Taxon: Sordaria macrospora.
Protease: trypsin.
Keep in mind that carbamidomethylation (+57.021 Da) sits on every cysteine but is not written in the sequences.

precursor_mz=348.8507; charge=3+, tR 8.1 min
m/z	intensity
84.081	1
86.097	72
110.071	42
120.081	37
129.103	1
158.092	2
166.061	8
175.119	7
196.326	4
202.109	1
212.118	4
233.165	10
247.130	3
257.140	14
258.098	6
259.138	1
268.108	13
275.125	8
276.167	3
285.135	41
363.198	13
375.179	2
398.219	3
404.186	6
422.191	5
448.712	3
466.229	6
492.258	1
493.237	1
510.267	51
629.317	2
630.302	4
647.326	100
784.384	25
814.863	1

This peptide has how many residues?
8 residues in total.

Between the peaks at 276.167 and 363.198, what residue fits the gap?
They sit 87.031 apart, and that matches serine (S) (residue mass 87.032).

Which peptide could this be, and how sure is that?
LFHHFSTR (0.99)

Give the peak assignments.
175.119: y1; 276.167: y2; 363.198: y3; 510.267: y4; 647.326: y5; 784.384: y6; 466.229: y7 2+; 398.219: b3; 158.092: y1-NH3; 259.138: y2-NH3; 492.258: y4-H2O; 493.237: y4-NH3; 629.317: y5-H2O; 630.302: y5-NH3; 233.165: a2; 247.130: internal HH-CO; 257.140: internal FH-CO; 275.125: internal HH; 285.135: internal FH; 422.191: internal FHH; 86.097: L/I immonium; 110.071: H immonium; 120.081: F immonium